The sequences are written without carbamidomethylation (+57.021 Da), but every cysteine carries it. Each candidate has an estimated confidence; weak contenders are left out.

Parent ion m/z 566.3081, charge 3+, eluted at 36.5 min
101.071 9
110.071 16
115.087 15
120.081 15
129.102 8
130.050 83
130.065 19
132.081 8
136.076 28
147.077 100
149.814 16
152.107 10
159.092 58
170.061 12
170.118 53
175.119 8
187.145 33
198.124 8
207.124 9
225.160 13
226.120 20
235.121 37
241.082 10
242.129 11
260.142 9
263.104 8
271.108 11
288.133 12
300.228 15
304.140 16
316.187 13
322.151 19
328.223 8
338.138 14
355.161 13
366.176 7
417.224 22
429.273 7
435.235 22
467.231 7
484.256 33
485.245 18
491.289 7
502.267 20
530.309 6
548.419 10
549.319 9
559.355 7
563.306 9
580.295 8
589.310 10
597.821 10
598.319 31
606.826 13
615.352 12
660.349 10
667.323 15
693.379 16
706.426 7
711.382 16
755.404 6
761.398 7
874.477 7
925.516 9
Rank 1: WTK[+86.0368]IYLPHSLPQQ [high]
PTMs: hydroxyisobutyrylation on K3
Molecular formula: C81H121N19O21
Calculated monoisotopic mass: 1695.8984 Da
Error: +2.4 ppm
Cleavages seen: 6 of 12
Stretches of unproven order: W1-T2, Y5-H8, L10-Q12
Peak annotations: 101.07 -> immonium Q, 110.07 -> immonium H, 130.05 -> y1-NH3+, 136.08 -> immonium Y, 147.08 -> y1+, 159.09 -> immonium W, 198.12 -> internal PQ-CO, 207.12 -> internal PH-CO, 226.12 -> internal PQ, 235.12 -> internal PH, 260.14 -> a2+, 288.13 -> b2+, 300.23 -> internal K[+86.0368]I-CO, 304.14 -> internal PHS-H2O, 316.19 -> internal TK[+86.0368], 322.15 -> internal PHS, 328.22 -> internal K[+86.0368]I, 355.16 -> y3-NH3+, 429.27 -> internal TK[+86.0368]I, 435.24 -> internal LPHS, 484.26 -> b3-H2O+, 485.25 -> b3-NH3+, 491.29 -> internal K[+86.0368]IY, 502.27 -> b3+, 563.31 -> b8++, 597.82 -> b9-H2O++, 606.83 -> b9++, 615.35 -> b4+, 660.35 -> internal PHSLPQ, 874.48 -> b6-NH3+

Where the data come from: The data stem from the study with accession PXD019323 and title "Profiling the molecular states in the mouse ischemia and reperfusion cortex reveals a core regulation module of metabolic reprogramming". Sample from Mus musculus. enzyme=trypsin. The spectra come from Q Exactive Plus, and fragmentation was by HCD.